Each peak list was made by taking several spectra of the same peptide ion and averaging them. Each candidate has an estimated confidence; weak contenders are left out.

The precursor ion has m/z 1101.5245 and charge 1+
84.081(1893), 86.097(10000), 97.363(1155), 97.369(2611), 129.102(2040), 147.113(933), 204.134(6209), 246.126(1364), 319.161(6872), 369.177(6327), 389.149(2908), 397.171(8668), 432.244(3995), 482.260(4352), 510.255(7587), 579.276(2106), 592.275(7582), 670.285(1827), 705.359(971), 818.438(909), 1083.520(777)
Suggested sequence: Q[Gln->pyro-Glu]GDLIC[Carbamidomethyl]LDGK, 99%
Modified residues: cyclisation to pyroglutamate on Q1 and carbamidomethylation on C6
Formula: C46H76N12O17S
Monoisotopic mass: 1100.5172 Da
Explained intensity: 91%
Backbone bonds with an ion: 7 of 9
From protein: Succinate--CoA ligase [ADP-forming] subunit beta (sucC, P0A836)
Protein positions: 206-215
Order not fixed by the main ion series: Q1-D3
Fragment matches: 84.081 (imm(K-17)) | 86.097 (imm(L/I)) | 129.102 (y1-18) | 147.113 (y1) | 204.134 (y2) | 319.161 (y3) | 369.177 (a4) | 389.149 (internal C[Carbamidomethyl]LD) | 397.171 (b4) | 432.244 (y4) | 482.260 (a5) | 510.255 (b5) | 592.275 (y5) | 670.285 (b6) | 705.359 (y6) | 818.438 (y7) | 1083.520 (prec-18)

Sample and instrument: Biological source: Escherichia coli. The fragments were produced by HCD.